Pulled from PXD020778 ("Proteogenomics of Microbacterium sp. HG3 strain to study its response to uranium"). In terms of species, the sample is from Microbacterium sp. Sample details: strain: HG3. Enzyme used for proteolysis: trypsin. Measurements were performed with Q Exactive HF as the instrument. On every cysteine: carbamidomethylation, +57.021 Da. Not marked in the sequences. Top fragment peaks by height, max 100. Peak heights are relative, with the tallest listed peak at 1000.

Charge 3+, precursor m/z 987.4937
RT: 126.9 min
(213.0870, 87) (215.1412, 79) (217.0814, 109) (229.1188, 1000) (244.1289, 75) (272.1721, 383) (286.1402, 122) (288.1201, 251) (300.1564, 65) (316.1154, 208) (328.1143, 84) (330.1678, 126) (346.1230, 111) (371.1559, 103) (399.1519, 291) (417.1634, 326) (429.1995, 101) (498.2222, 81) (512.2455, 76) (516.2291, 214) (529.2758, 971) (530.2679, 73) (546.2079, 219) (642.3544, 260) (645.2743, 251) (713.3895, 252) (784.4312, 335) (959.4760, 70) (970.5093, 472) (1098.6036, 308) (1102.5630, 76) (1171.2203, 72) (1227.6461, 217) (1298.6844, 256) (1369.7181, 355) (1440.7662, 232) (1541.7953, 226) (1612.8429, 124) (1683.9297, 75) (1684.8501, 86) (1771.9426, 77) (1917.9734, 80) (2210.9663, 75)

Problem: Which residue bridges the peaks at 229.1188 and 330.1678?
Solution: The distance between the peaks is 101.0490, which fits the residue mass of threonine (T), 101.0477.

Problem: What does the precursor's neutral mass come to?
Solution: Applying (m/z − 1.00728) × 3 yields 2959.459 Da.

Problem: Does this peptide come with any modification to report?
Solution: None to report.

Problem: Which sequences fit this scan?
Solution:
* VETDAELDGIFSAATAAAEKWAALPAADR (confidence 99%)

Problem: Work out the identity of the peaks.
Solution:
m/z 217.0814: int(TD)
m/z 229.1188: b(2)
m/z 244.1289: int(AAT)
m/z 286.1402: int(LDG)
m/z 288.1201: int(TDA)
m/z 316.1154: int(DAE)
m/z 328.1143: int(ETD-H2O)
m/z 330.1678: b(3)
m/z 346.1230: int(ETD)
m/z 417.1634: int(ETDA)
m/z 429.1995: int(DAEL)
m/z 498.2222: b(5)-H2O
m/z 512.2455: y(5)-NH3
m/z 516.2291: b(5)
m/z 529.2758: y(5)
m/z 642.3544: y(6)
m/z 645.2743: b(6)
m/z 713.3895: y(7)
m/z 784.4312: y(8)
m/z 959.4760: y(19)^2
m/z 970.5093: y(9)
m/z 1098.6036: y(10)
m/z 1227.6461: y(11)
m/z 1298.6844: y(12)
m/z 1369.7181: y(13)
m/z 1440.7662: y(14)
m/z 1541.7953: y(15)
m/z 1612.8429: y(16)
m/z 1917.9734: y(19)

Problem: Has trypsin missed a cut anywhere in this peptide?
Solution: 1 (after K20).

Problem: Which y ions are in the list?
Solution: y5, y6, y7, y8, y9, y10, y11, y12, y13, y14, y15, y16 and y19.

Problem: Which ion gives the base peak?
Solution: m/z 229.1188 is due to b(2), that is, the first 2 residues (VE), charge 1+.

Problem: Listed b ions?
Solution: b2, b3, b5 and b6.